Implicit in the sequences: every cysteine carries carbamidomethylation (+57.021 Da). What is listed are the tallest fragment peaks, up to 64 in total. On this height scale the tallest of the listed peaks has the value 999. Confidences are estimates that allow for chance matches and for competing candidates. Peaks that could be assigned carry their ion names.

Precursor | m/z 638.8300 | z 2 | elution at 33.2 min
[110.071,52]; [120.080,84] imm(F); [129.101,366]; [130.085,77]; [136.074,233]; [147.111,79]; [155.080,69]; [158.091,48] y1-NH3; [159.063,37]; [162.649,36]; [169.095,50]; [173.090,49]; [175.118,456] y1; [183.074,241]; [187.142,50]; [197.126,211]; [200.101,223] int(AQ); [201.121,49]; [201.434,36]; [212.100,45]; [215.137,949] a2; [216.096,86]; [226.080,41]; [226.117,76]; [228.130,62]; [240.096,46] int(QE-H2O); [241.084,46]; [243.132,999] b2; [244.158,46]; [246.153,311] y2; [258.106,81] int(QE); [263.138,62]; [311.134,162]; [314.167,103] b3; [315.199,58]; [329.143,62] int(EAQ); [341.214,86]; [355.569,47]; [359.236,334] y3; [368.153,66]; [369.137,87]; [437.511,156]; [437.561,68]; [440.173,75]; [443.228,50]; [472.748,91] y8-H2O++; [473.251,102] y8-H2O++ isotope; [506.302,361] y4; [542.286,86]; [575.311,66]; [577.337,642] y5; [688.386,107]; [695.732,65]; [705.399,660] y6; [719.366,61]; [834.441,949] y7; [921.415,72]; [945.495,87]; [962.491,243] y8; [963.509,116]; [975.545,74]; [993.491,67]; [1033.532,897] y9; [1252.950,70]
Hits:
1. LEAQEQAFLAR picked at isotope +1 [0.90]
Chemical formula: C56H90N16O18; Calculated mass: 1274.6619 Da; Protein: G patch domain-containing protein 4 (GPATCH4, Q5T3I0); Taxon: Homo sapiens

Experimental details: The sample was prepared from Homo sapiens. Protease used: trypsin. Which fragmentation method? HCD.